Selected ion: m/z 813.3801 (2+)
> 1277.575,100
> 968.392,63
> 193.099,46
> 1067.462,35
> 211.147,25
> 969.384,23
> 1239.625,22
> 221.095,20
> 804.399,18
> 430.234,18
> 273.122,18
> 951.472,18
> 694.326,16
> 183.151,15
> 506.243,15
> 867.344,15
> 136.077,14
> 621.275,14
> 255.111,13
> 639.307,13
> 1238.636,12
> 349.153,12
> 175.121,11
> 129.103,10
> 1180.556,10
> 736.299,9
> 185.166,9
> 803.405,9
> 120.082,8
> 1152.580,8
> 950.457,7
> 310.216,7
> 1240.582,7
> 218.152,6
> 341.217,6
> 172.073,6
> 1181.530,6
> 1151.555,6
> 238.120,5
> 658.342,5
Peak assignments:
175.121: y1
506.243: y4
621.275: y5
736.299: y6
867.344: y7
968.392: y8
1067.462: y9
1180.556: y10
639.307: y11^2+
221.095: b2
349.153: b3
694.326: y12-H2O^2+
193.099: a2
183.151: internal PL-CO
211.147: internal PL
310.216: internal PLV
136.077: imm. Y
Ranked matches: {"GYQPLVTMDDAMER": "confident, 99%"}
Formula: C68H108N18O24S2
Calculated mass: 1624.7225 Da
Cleavages seen: 10 of 13
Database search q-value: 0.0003
Species: Homo sapiens
Neutral mass: 1624.746 Da
Termini: one end was not made by the enzyme
Stretches of unproven order: G1-Y2, A11-E13

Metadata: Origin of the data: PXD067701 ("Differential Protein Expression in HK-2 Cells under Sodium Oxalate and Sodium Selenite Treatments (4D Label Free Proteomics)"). The sample material stems from Homo sapiens. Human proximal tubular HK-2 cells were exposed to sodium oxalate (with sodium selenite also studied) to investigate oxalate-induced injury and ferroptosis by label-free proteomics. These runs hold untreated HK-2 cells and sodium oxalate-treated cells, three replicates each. Sample details: strain: HK-2; material: cells. The digest was prepared with trypsin. Instrument: Q Exactive, HCD.